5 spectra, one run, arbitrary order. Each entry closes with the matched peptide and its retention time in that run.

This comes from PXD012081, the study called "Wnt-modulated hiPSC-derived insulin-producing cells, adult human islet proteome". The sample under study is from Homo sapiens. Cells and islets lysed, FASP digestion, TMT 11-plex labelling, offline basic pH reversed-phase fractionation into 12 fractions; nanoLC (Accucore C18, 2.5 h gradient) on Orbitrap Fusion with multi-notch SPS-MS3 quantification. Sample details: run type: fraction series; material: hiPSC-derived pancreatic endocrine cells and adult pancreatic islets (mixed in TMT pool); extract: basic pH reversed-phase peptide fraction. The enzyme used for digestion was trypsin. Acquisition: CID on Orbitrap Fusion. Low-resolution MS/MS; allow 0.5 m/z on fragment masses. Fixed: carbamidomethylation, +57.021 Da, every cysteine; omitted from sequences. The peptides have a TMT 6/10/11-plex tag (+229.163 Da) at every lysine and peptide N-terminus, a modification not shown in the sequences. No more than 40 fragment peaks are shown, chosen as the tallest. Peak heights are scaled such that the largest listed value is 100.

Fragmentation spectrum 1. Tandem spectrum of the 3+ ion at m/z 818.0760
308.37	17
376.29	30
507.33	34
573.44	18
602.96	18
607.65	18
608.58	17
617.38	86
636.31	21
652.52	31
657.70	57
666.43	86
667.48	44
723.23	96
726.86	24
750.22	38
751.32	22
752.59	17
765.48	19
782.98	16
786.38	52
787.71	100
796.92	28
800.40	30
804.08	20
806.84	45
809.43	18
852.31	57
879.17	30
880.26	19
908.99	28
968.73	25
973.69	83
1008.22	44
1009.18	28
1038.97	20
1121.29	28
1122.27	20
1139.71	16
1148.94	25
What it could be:
  NRDVEMGNSVIEENEMK (confidence 0.99)
Annotated peaks:
mz,ion
787.71,b12^2
723.23,b11^2
666.43,b10^2
973.69,b15^2
852.31,b13^2
1008.22,y6
750.22,y4
507.33,y2
376.29,y1
879.17,y5
1009.18,y6+i
1121.29,y7
908.99,b14^2
751.32,y4+i
636.31,y3
1038.97,b16^2
1122.27,y7+i
880.26,y5+i
607.65,b9-H2O^2
573.44,b8^2
308.37,b3^2
RT: 68.3 min

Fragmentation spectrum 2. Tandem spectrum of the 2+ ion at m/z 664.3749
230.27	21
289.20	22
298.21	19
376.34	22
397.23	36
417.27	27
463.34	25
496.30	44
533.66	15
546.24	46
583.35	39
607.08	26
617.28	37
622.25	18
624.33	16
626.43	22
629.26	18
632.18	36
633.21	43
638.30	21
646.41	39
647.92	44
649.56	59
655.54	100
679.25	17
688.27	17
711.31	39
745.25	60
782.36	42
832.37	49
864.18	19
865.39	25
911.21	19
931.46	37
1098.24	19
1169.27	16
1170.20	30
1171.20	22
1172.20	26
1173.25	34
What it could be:
  SFSQWSK (confidence 0.95)
Annotated peaks:
mz,ion
655.54,precursor-H2O^2
649.56,y3
865.39,b5
463.34,y2
289.20,a1
376.34,y1
679.25,b4
RT: 63.0 min

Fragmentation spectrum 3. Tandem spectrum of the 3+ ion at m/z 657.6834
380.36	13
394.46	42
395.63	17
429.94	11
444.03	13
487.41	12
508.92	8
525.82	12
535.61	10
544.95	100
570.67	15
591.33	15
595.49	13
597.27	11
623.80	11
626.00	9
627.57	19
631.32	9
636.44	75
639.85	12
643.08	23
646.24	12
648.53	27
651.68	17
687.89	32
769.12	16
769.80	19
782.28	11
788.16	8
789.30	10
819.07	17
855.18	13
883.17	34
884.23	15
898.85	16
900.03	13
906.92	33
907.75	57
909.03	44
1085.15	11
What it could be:
  KAEVSDTGQYVCR (confidence 0.99)
Annotated peaks:
mz,ion
544.95,b6^2
394.46,b3^2
883.17,y7
687.89,b9^2
769.80,b10^2
651.68,precursor-H2O^3
819.07,b11^2
898.85,b12^2
884.23,y7+i
595.49,b7^2
444.03,b4^2
487.41,b5^2
623.80,b8^2
597.27,y4
782.28,y6
RT: 37.5 min

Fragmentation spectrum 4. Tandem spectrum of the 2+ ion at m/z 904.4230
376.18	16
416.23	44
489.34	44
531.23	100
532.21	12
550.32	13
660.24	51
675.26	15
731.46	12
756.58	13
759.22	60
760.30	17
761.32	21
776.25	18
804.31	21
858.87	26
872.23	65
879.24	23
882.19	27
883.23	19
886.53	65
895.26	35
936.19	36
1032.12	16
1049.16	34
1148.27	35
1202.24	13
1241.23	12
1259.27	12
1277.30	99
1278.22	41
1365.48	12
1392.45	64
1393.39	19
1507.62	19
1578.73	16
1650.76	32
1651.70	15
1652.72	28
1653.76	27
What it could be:
  ADDEVICTSYYSR (confidence 0.99)
Annotated peaks:
mz,ion
531.23,b3
1277.30,y10
872.23,b6
1392.45,y11
759.22,b5
660.24,b4
416.23,b2
1278.22,y10+i
936.19,y7
1148.27,y9
895.26,precursor-H2O^2
1049.16,y8
1507.62,y12
1393.39,y11+i
776.25,y6
760.30,b5+i
1032.12,b7 or y8-NH3
675.26,y5
1202.24,b9-H2O
532.21,b3+i
1365.48,b10-H2O
RT: 57.4 min

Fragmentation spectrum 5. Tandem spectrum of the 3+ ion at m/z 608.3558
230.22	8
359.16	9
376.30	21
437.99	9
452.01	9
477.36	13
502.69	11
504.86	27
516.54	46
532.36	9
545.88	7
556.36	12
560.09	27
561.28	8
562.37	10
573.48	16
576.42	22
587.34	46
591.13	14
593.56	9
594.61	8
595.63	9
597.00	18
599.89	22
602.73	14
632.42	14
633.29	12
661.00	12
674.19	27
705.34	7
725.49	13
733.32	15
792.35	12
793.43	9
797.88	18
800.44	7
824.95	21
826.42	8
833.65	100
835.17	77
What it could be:
  EKWESVETK (confidence 0.98)
Annotated peaks:
mz,ion
516.54,b4^2
674.19,b7^2
560.09,b5^2
376.30,y1
733.32,y8^2
602.73,precursor-H2O^3
477.36,y2
792.35,y5
359.16,b1
452.01,b3^2
705.34,y4
RT: 55.4 min